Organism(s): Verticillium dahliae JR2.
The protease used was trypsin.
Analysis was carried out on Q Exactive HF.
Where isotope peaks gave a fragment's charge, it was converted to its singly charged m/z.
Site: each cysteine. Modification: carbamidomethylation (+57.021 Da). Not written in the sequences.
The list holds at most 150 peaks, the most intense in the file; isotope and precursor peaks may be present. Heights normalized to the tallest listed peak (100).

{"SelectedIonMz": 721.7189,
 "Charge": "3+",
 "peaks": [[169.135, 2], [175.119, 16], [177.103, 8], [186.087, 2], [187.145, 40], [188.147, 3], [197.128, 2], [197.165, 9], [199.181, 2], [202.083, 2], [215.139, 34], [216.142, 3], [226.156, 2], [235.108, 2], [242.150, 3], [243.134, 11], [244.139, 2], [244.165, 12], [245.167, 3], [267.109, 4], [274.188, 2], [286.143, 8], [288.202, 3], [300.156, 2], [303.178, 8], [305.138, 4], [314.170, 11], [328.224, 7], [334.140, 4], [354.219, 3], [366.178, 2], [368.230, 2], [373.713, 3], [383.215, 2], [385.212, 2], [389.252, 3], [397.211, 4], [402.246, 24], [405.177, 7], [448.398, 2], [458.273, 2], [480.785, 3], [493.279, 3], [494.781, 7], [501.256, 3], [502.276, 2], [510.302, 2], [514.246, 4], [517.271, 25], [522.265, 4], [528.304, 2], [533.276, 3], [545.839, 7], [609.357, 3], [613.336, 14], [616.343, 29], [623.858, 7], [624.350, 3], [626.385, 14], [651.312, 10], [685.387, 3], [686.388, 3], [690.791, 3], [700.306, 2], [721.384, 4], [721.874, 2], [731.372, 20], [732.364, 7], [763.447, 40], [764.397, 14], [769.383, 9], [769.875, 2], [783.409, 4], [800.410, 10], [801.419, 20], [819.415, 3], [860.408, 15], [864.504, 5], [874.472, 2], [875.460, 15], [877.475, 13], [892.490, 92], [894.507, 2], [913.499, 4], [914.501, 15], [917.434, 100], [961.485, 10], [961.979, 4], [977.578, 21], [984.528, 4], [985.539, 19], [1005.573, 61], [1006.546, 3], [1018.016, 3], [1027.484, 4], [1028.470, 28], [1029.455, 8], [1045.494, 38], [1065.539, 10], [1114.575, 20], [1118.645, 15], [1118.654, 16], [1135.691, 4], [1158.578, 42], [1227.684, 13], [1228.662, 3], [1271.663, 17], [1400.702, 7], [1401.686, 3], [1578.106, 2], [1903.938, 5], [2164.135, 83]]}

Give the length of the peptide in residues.
Its length is 19 residues.

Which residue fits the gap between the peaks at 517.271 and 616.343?
Observed difference: 99.072. Matching residue: valine (V). Residue mass: 99.068.

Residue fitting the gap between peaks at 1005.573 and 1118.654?
Gap: 113.081 | Match: leucine or isoleucine (L/I) | Residue mass: 113.084

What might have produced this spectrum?
KIGDIVHELLQGEDVDVQR
Certainty: 0.99
Close rivals: none in contention

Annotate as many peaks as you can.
{"917.434": "y8", "892.490": "b8", "1005.573": "b9", "1158.578": "y10", "763.447": "b7", "1045.494": "y9", "215.139": "internal-EL-CO", "616.343": "y5", "1028.470": "y9-NH3", "517.271": "y4", "402.246": "y3", "977.578": "a9", "731.372": "y6", "1271.663": "y11", "175.119": "y1", "1118.654": "b10", "860.408": "y7", "875.460": "y15++", "626.385": "b6", "314.170": "internal-VDV", "243.134": "internal-EL", "961.485": "y17++", "769.383": "y13++", "303.178": "y2", "623.858": "b11++", "1400.702": "y12", "494.781": "b9-NH3++", "1903.938": "y17-H2O", "267.109": "internal-HE", "1027.484": "y9-H2O", "961.979": "y17++ isotope", "514.246": "y9-H2O++", "397.211": "b4-NH3", "216.142": "internal-EL-CO isotope", "373.713": "b7-NH3++", "242.150": "internal-LQ", "1018.016": "y18++", "493.279": "internal-HELL", "609.357": "b6-NH3", "385.212": "internal-GDIV", "244.139": "internal-EL isotope", "186.087": "internal-QG", "874.472": "b8-H2O", "366.178": "internal-VHE"}

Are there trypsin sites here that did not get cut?
It contains 1, located after K1.

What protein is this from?
Pru domain-containing protein (BJF96_g4822, A0AA44WI20), residues 123 to 141 (shared; other genes: 1).

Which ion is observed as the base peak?
Peak at m/z 917.434, assigned y8: the last 8 residues (GEDVDVQR), charge 1+.

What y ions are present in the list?
y1, y2, y3, y4, y5, y6, y7, y8, y9, y10, y11, y12, y13, y15, y17 and y18.